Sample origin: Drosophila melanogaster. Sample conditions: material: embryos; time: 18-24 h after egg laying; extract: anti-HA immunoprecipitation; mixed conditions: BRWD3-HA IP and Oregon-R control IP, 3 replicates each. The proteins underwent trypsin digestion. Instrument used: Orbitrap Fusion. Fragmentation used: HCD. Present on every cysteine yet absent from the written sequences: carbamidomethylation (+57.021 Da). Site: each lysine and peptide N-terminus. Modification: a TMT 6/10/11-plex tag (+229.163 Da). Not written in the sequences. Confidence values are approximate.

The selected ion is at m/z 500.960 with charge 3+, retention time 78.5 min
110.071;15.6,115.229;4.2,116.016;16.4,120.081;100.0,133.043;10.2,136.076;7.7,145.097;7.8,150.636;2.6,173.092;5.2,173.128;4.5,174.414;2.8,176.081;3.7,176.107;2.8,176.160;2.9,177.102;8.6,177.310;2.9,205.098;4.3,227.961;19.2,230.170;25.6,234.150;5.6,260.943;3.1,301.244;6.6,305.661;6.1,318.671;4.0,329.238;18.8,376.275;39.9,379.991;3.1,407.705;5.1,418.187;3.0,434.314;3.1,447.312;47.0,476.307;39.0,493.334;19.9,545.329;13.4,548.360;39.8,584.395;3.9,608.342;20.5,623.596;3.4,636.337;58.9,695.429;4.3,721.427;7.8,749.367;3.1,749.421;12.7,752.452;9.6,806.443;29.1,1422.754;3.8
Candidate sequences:
1) VFCIGFTAK	99%
PTMs: only the fixed ones
Formula: C65[13C]8H115N13[15N]2O16S
Explained intensity: 75%
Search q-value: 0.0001
Protein match: Small ribosomal subunit protein eS1 (RpS3A, P55830)
Organism: Drosophila melanogaster
Precursor neutral mass: 1499.858 Da
Residues the ladder does not order: none
Fragment matches:
120.081 → imm(F)
636.337 → b3
447.312 → y2
376.275 → y1
548.360 → y3
476.307 → b2
806.443 → b5
230.170 → whole tag
608.342 → a3
329.238 → b1
749.421 → b4
133.043 → imm(C(cam))
752.452 → y5
177.102 → internal-GF-CO
145.097 → internal-TA-CO
721.427 → a4
301.244 → a1
173.092 → internal-TA
205.098 → internal-GF
695.429 → y4